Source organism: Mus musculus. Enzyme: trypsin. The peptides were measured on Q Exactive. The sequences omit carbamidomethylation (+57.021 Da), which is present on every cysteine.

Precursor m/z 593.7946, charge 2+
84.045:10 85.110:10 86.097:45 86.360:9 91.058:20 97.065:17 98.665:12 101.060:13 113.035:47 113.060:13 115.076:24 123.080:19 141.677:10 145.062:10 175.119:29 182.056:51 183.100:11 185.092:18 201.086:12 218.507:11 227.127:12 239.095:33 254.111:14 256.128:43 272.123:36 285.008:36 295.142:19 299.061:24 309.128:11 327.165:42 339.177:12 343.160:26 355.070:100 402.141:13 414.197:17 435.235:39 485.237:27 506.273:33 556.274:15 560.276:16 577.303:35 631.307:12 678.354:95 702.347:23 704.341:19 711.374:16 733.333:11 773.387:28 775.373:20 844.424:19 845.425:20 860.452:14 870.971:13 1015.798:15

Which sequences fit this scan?
[Acetyl]-GTAAAAAAAGEGAR
Probability: 0.99

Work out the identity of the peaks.
272.12 b3 | 175.12 y1 | 773.39 y9 | 485.24 b6 | 343.16 b4 | 702.35 y8 | 845.43 y10 isotope | 844.42 y10 | 414.20 b5 | 560.28 y6 | 556.27 b7 | 254.11 b3-H2O | 631.31 y7 | 201.09 b2 | 84.05 imm(E-H2O)